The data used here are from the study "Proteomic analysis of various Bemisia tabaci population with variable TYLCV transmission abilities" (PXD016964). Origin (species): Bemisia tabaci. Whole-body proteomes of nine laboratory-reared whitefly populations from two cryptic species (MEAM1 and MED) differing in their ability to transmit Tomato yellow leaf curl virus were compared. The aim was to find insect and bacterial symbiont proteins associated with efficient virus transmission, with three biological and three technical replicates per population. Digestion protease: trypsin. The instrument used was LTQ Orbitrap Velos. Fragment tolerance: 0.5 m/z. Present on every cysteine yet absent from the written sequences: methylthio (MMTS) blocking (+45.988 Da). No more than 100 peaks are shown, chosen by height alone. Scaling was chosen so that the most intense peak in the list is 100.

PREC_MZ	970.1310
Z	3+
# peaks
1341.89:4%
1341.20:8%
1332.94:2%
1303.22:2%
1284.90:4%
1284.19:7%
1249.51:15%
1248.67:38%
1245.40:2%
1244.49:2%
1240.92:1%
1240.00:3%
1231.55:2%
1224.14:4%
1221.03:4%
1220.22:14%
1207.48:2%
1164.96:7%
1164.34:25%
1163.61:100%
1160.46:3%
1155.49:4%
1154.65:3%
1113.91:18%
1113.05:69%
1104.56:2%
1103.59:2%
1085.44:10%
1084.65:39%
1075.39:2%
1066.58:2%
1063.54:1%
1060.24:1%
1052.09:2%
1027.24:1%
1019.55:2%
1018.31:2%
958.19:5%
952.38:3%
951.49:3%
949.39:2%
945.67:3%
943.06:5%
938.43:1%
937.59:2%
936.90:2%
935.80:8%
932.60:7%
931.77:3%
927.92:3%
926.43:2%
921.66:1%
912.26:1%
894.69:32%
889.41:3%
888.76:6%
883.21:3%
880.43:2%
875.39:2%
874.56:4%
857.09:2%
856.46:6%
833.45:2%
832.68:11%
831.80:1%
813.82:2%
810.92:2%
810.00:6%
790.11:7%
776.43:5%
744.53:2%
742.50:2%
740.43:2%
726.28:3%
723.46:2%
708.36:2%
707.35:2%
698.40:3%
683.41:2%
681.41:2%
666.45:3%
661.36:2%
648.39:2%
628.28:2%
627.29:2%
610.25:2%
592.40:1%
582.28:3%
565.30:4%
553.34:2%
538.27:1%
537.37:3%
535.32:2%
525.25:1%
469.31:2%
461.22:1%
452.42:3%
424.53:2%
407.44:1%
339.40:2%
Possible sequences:
* LLNAGITGPEGHEMSRPEEVEAEATNR picked at isotope +1 (0.90)
Calculated mass: 2906.3828 Da
Intensity explained: 58%
Bonds covered: 16 of 26
From protein: dihydropyrimidinase (BEMITA_LOCUS10538, A0A9P0AHJ5)
Species: Bemisia tabaci
What each peak is: 1163.61 y21(2+); 1113.05 y20(2+); 1084.65 y19(2+); 1248.67 y23(2+); 894.69 y25(3+); 1220.22 y22(2+); 832.68 b16(2+); 1341.20 y25(2+); 1284.19 y24(2+); 810.00 y14(2+); 943.06 y16(2+); 1224.14 b23(2+); 874.56 y15(2+); 582.28 b6; 1160.46 b12; 889.41 y8; 945.67 b18(2+); 469.31 b5; 744.53 y13(2+); 661.36 y6; 1244.49 y11; 740.43 b8